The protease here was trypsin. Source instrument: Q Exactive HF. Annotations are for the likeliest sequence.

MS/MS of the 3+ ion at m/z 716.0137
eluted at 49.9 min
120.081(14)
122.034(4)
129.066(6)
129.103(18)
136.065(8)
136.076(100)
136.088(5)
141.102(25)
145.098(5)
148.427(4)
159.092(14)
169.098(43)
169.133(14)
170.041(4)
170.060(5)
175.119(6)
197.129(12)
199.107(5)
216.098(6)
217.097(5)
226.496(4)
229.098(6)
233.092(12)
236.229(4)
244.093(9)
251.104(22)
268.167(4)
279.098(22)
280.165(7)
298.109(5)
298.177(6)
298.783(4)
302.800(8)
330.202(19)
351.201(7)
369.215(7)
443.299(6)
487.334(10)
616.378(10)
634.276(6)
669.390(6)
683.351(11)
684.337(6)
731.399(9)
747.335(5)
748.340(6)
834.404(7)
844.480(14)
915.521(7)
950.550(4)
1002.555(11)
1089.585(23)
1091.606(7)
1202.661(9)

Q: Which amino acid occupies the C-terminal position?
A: R, arginine.

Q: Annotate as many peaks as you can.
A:
ion	m/z
y(1) +R	175.119
y(4) +KIA	487.334
y(5) +E	616.378
y(6) +D	731.399
y(7) +L	844.480
y(8) +A	915.521
y(9) +S	1002.555
y(10) +S	1089.585
y(11) +L	1202.661
b(2) +YD	279.098
a(2)	251.104
Y immonium	136.076

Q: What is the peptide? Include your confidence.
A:
1. YDYSTANELSSALDEKIAR: secure, 99%

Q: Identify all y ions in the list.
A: y1, y4, y5, y6, y7, y8, y9, y10 and y11.

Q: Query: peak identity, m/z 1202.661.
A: The peak at m/z 1202.661 comes from y(11), that is, the last 11 residues (LSSALDEKIAR), charge 1+.

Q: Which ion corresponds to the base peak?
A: m/z 136.076 corresponds to Y immonium, i.e. the immonium ion of tyrosine.

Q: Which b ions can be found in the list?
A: b2.